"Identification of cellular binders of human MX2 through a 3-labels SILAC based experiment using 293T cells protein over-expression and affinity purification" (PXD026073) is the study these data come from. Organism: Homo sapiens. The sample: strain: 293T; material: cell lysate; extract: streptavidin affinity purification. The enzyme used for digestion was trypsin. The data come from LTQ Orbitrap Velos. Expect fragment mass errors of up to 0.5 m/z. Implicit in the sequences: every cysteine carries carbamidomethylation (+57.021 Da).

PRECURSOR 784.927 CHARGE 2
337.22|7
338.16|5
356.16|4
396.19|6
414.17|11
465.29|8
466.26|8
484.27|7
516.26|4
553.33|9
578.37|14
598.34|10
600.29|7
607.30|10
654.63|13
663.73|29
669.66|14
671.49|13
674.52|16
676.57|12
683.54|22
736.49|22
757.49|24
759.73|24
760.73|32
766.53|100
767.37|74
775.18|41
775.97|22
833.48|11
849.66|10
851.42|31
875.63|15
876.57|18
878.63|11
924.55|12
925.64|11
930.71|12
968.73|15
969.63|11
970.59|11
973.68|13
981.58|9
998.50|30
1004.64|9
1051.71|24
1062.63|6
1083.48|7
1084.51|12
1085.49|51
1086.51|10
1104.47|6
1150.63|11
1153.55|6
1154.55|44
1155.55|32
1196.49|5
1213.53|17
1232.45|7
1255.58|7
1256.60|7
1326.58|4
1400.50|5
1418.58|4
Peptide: ELLQSFDSALQSVK(+4.03) 99%
Elemental formula: C69H109[2H]4N17O24; Theoretical neutral mass: 1567.8395 Da; Protein's organism: Homo sapiens; Measured neutral mass: 1567.839 Da; Order not shown by the fragments: E1-L2, S8-A9, S12-V13
Peaks accounted for:
337.22  y3
356.16  b3
465.29  y4
466.26  b4-H2O
484.27  b4
553.33  b5-H2O
578.37  y5
607.30  y11^2
663.73  y12^2
736.49  y7
833.48  b7 or y8-H2O
851.42  y8
998.50  y9
1085.49  y10
1104.47  b10
1196.49  y11-NH3
1213.53  y11
1232.45  b11
1326.58  y12
1418.58  b13